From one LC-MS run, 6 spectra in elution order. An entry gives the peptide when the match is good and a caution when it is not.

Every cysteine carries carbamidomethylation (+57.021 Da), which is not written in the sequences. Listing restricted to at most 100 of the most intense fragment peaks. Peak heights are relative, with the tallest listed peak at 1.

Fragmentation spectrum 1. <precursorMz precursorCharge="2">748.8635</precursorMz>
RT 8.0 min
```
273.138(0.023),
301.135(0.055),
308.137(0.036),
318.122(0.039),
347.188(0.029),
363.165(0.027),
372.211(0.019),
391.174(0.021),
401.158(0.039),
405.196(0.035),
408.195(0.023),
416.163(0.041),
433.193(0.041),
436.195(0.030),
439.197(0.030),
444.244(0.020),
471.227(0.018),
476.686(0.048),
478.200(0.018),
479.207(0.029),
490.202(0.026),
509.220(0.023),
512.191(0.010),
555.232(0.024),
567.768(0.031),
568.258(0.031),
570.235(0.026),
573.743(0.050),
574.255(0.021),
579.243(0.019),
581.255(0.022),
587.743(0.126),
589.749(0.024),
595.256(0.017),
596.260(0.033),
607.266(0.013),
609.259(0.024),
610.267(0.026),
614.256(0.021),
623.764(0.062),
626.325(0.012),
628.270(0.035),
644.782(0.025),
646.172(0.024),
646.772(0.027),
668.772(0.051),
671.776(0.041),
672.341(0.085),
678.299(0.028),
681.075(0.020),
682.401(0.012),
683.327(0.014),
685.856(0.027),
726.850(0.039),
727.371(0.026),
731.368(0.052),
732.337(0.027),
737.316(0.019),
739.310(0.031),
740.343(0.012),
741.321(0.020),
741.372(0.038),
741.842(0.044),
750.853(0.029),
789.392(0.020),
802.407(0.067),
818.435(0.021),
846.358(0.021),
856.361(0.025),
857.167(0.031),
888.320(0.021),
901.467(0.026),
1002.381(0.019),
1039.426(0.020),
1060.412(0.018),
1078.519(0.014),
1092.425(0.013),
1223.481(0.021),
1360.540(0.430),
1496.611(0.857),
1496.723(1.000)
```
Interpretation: H[Oxidation]HAAYVAGANAAAEK, 35%; else other, 65%
Peak identities:
347.188	y3
405.196	a4
433.193	b4
596.260	b5
672.341	y14^2
731.368	y8
740.343	parent-17^2
802.407	y9
901.467	y10
1496.723	parent

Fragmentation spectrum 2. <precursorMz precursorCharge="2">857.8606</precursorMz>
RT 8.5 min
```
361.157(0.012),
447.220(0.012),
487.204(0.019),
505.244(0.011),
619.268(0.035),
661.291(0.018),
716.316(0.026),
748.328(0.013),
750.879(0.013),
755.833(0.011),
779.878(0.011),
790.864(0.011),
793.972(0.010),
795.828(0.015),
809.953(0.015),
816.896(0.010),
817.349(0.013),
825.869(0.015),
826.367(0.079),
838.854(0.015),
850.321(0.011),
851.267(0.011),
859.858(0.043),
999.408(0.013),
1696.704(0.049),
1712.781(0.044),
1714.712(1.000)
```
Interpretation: GM[Oxidation]TMNPVDHPN[Deamidated]GGGEGK, 60%; else GMTM[Oxidation]NPVDHPN[Deamidated]GGGEGK, 10%; else other, 30%
Peak identities for the first candidate:
447.220	y5
619.268	y7
716.316	y8
755.833	y15^2
999.408	b9
1714.712	parent

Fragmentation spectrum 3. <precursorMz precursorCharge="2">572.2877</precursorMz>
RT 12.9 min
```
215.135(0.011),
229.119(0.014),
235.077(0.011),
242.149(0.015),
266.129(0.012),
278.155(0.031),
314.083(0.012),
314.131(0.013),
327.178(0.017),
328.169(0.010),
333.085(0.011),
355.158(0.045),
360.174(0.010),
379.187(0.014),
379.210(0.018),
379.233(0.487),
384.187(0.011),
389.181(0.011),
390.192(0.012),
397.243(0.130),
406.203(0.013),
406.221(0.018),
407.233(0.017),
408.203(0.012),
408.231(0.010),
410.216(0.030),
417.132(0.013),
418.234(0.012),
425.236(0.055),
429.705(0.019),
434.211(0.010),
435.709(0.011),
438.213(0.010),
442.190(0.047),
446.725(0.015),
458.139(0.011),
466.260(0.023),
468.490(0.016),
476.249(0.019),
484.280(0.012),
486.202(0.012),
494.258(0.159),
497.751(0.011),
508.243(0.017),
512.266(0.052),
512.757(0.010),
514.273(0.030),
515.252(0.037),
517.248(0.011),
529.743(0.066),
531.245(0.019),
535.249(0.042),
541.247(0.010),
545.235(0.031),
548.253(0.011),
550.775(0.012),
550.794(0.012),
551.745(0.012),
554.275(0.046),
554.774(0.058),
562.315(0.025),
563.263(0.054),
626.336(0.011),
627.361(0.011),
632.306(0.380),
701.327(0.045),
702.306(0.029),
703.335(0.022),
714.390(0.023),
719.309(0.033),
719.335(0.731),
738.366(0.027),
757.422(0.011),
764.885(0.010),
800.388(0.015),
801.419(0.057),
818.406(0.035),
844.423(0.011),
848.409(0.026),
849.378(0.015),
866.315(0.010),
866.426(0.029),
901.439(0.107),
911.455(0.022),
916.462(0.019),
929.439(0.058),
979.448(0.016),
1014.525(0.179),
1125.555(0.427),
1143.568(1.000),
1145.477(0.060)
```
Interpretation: EIT[Dehydrated]VSPEQMK, 85%; else other, 15%
Formula: C49H82N12O17S
Peak identities:
215.135	a2
278.155	y2
314.131	SPE internal
355.158	PEQ internal
360.174	y6^2
389.181	y3-17
397.243	a4
407.233	b4-18
425.236	b4
442.190	SPEQ internal
486.202	PEQM internal
494.258	b5-18
512.266	b5
517.248	y4-18
535.249	y4
632.306	y5
701.327	y6-18
702.306	y6-17
719.335	y6
738.366	b7
800.388	y7-18
818.406	y7
848.409	b8-18
866.426	b8
901.439	y8
979.448	b9-18
1014.525	y9
1143.568	parent

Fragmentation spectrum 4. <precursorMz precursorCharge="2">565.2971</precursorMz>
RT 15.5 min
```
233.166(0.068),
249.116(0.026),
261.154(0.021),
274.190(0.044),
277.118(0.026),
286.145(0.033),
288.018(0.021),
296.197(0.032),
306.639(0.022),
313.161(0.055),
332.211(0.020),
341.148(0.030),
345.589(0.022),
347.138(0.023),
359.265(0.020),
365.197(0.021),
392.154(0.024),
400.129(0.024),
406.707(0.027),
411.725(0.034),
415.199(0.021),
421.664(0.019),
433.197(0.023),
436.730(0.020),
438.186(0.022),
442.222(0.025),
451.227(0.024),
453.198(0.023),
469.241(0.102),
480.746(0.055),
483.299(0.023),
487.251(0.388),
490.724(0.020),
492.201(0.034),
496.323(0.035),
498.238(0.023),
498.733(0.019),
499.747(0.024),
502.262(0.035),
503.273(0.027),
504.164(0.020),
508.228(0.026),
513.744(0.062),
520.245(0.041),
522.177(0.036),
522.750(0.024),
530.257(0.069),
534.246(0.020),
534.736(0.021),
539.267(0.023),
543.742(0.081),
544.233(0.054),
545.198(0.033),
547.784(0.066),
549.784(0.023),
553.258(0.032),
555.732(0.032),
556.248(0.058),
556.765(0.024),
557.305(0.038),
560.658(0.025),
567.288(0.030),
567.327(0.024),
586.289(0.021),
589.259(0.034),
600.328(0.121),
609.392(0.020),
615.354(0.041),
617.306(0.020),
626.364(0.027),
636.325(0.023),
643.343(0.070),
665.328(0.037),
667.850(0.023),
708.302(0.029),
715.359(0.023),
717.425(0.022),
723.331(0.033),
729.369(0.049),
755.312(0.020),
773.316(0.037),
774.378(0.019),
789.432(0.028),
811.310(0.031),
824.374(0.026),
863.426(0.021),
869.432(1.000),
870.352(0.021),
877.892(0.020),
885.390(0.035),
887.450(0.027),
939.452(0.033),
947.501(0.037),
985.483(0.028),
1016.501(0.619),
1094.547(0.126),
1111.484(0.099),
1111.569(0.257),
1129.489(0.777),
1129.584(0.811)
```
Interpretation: LFGT[Dehydrated]EIPNEK, 85%; else other, 15%
Formula: C52H80N12O16
Peak identities:
233.166	a2
261.154	b2
365.197	y6^2
406.707	y7^2
469.241	y4-18
487.251	y4
499.747	y9-18^2
502.262	a5
530.257	b5
600.328	y5
643.343	b6
729.369	y6
869.432	y8
1016.501	y9
1129.584	parent

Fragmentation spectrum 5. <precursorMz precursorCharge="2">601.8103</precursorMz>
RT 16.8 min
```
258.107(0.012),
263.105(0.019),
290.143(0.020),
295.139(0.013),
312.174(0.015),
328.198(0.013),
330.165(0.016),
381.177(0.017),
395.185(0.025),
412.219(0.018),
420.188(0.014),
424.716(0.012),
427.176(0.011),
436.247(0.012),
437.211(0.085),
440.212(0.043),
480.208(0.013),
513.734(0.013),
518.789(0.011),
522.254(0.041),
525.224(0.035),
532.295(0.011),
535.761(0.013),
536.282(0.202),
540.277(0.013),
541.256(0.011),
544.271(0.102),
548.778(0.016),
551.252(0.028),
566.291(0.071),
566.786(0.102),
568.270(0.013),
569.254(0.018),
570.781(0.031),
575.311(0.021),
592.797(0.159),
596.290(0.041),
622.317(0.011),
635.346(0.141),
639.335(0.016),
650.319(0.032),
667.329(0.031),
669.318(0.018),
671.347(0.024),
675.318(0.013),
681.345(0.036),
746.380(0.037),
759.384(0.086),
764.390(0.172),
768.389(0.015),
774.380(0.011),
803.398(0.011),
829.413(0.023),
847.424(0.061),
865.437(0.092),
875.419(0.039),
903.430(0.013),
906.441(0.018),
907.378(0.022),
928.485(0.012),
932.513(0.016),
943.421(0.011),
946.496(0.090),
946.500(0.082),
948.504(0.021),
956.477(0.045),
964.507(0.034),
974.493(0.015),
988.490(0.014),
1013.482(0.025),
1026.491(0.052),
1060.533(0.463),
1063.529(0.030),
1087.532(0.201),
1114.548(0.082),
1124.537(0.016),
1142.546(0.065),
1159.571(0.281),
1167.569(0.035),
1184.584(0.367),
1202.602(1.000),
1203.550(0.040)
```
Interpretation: none found

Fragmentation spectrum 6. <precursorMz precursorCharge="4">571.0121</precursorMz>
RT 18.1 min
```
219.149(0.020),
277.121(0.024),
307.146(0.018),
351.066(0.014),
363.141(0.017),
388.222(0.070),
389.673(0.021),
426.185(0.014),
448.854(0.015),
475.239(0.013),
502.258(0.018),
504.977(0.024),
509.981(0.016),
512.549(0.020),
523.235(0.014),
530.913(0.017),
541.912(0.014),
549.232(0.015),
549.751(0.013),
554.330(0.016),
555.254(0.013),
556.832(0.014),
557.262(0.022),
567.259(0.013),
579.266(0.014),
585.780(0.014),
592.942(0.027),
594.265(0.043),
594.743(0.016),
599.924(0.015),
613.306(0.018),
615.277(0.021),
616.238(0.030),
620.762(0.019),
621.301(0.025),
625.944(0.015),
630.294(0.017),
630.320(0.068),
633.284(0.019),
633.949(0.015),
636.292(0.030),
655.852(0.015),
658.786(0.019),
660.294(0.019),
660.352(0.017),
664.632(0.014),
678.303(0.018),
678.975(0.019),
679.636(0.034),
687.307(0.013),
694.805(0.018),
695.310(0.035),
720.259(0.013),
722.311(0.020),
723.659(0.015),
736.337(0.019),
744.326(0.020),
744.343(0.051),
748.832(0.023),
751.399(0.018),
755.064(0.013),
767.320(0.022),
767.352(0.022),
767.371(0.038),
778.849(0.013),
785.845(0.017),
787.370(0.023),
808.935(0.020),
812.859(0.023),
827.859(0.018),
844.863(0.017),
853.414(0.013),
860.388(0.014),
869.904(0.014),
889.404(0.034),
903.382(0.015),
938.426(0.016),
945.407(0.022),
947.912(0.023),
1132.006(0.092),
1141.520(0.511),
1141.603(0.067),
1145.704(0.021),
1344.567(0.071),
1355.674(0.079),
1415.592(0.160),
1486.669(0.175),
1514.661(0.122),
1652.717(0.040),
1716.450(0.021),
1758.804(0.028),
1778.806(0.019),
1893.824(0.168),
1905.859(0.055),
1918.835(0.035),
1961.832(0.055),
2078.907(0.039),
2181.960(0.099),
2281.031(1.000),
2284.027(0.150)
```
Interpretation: no peptide assigned

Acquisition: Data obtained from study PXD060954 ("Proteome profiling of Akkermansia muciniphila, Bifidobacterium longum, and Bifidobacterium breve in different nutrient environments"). The sample originates from Akkermansia muciniphila ATCC BAA-835. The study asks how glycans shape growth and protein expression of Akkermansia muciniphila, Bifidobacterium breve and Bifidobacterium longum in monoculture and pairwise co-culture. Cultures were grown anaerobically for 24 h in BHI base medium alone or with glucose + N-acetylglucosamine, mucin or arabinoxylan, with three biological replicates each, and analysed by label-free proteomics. The sample: strain: ATCC BAA-835; treatment: monoculture; medium: BHI base medium; material: cell pellet; time: 24 h. The proteins were cleaved with trypsin. Tandem mass spectra were obtained on timsTOF Pro.